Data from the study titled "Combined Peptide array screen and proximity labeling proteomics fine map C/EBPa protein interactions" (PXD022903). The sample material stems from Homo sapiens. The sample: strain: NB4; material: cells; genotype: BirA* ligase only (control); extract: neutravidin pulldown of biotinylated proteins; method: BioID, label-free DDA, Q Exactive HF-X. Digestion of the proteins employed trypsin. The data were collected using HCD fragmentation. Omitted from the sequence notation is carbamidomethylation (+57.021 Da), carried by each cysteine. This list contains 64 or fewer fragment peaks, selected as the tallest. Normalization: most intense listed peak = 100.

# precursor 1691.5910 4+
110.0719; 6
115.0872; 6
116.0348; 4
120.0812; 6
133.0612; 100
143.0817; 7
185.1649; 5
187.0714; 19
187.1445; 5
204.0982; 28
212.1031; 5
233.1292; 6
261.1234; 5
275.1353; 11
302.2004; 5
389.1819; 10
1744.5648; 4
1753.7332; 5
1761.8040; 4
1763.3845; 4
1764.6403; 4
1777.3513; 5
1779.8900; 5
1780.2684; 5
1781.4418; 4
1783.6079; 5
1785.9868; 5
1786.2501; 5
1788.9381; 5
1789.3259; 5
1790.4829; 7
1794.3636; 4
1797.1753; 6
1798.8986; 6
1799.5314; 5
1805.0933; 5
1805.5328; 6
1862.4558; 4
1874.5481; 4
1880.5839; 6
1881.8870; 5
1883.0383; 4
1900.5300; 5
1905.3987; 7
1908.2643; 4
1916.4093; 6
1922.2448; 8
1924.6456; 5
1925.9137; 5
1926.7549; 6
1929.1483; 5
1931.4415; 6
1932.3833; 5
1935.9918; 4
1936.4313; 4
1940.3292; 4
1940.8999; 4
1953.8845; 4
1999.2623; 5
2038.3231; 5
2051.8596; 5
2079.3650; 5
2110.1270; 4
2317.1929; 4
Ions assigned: no ion series assigned
Top hit: no peptide assigned